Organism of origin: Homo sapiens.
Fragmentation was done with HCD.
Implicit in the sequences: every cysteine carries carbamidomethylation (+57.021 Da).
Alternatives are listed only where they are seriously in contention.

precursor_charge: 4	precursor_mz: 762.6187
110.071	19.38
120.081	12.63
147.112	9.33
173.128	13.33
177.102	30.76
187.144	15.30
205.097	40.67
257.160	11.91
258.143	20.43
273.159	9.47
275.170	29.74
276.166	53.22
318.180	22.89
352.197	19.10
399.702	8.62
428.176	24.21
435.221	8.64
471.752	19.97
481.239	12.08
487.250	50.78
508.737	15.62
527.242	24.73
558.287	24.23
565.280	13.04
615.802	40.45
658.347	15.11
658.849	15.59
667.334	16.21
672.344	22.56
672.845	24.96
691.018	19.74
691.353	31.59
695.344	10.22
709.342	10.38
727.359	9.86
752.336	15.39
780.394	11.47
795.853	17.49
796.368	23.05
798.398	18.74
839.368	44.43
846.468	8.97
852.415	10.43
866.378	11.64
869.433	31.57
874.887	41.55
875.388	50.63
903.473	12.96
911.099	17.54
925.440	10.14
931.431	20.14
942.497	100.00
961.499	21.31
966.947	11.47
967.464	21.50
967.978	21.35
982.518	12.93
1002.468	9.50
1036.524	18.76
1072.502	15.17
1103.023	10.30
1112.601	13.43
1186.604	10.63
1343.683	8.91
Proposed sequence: GFIPSNEVSLAAIASSSNTEFETHAPDQK
Confidence in the match: near certain
Mods: none
Calculated mass: 3046.4520 Da
Taxon: Homo sapiens
Residues the ladder does not order: G1-F2, P4-L10, S17-E20, E22-T23, P26-D27
Peak assignments: 487.250 (y4), 875.388 (y16++ M+1), 839.368 (y15++), 874.887 (y16++), 205.097 (b2), 177.102 (a2), 275.170 (y2), 527.242 (int PSNEV), 558.287 (y5), 428.176 (int PSNE), 318.180 (b3), 258.143 (y2-NH3), 931.431 (y17++), 110.071 (immonium H), 795.853 (y14++), 752.336 (y13++), 1072.502 (y9), 120.081 (immonium F), 257.160 (y2-H2O), 866.378 (y16-NH3++), 966.947 (y18++), 1186.604 (b12), 695.344 (y6), 925.440 (y8), 1002.468 (y19++), 147.112 (y1)